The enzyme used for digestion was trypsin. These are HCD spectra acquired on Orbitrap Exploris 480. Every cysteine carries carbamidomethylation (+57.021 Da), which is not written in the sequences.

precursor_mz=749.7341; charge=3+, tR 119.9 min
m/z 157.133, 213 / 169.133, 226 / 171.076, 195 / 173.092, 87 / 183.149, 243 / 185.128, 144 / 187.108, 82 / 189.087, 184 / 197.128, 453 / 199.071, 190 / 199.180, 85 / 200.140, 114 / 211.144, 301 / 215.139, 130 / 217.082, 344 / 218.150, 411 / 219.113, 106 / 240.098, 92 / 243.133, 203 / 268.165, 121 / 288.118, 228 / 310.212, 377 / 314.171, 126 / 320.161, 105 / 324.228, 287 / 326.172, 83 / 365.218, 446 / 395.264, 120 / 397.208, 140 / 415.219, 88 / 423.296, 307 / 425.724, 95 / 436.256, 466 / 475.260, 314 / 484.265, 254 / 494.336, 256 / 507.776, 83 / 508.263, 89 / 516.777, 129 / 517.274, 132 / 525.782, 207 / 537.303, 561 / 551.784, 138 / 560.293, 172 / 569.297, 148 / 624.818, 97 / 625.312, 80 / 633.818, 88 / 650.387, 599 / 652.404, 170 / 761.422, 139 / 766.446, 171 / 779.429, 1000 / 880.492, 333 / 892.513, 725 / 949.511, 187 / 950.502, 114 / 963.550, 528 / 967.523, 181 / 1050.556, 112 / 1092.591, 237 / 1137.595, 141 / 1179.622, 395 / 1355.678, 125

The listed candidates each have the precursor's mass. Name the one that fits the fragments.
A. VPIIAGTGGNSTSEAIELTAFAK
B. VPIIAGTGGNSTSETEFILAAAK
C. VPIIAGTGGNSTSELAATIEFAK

Chosen: A (VPIIAGTGGNSTSEAIELTAFAK).

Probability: 95%
Matched peaks: IA-CO internal 157.133; a2 169.133; ST-H2O internal 171.076; TA internal 173.092; PI-CO internal 183.149; IA internal 185.128; ST internal 189.087; b2 197.128; SE-H2O internal 199.071; y2-H2O 200.140; PI internal 211.144; LT internal 215.139; SE internal 217.082; y2 218.150; AF internal 219.113; IE internal 243.133; SEA internal 288.118; b3 310.212; EAI internal 314.171; TAF internal 320.161; PII internal 324.228; y3 365.218; PIIA internal 395.264; ELTA internal 415.219; b4 423.296; y4 436.256; b5 494.336; y5 537.303; y6 650.387; b7 652.404; y7-H2O 761.422; b9 766.446; y7 779.429; b10 880.492; y8 892.513; b11-H2O 949.511; b11-NH3 950.502; y9 963.550; b11 967.523; b12-H2O 1050.556; y10 1092.591; b13-H2O 1137.595; y11 1179.622; b15 1355.678